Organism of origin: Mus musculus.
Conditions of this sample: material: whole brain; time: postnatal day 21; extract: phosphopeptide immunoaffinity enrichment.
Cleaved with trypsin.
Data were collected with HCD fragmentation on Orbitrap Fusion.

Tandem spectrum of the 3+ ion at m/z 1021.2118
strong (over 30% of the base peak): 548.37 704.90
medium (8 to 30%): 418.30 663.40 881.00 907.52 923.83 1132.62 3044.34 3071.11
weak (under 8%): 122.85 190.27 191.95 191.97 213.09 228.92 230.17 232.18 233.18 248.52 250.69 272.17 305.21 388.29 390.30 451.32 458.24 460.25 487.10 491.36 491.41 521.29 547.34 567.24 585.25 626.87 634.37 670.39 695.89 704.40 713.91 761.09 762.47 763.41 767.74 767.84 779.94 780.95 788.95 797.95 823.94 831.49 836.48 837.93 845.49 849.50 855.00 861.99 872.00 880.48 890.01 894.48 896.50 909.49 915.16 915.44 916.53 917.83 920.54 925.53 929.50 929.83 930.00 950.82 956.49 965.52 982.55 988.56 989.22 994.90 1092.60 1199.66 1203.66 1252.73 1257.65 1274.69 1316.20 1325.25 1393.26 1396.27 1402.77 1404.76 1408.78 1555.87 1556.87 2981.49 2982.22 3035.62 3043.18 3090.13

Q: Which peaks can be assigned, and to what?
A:
ion	m/z
internal-PD	213.09
intact tag	305.21
a_1	390.30
b_1	418.30
y_1	451.32
b_2	547.34
y_2	548.37
internal-PDASVD	585.25
b_6(2+)	626.87
b_3	634.37
y_3	663.40
b_7(2+)	670.39
b_8-98(2+)	704.90
y_4	762.47
b_4	763.41
b_10-98(2+)	788.95
y_5-18	831.49
b_10(2+)	837.93
b_11-98(2+)	845.49
y_5	849.50
b_12-98(2+)	881.00
b_11(2+)	894.48
b_13-98(2+)	916.53
y_6	920.54
b_12(2+)	930.00
b_13(2+)	965.52
precursor-98(3+)	988.56
y_8	1132.62
y_9	1203.66
b_6	1252.73
b_19(2+)	1257.65
y_10	1274.69
b_8-98	1408.78
y_13	1555.87
y_13 iso1	1556.87

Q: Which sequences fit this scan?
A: [TMTpro]-IESEGK[TMTpro]SS[Phospho]PALAAPDASVDPK[TMTpro]
Posterior probability: 0.98
Competing matches: none in contention

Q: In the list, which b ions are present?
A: b1, b2, b3, b4, b6, b7, b10, b11, b12, b13 and b19.

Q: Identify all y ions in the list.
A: y1, y2, y3, y4, y5, y6, y8, y9, y10 and y13.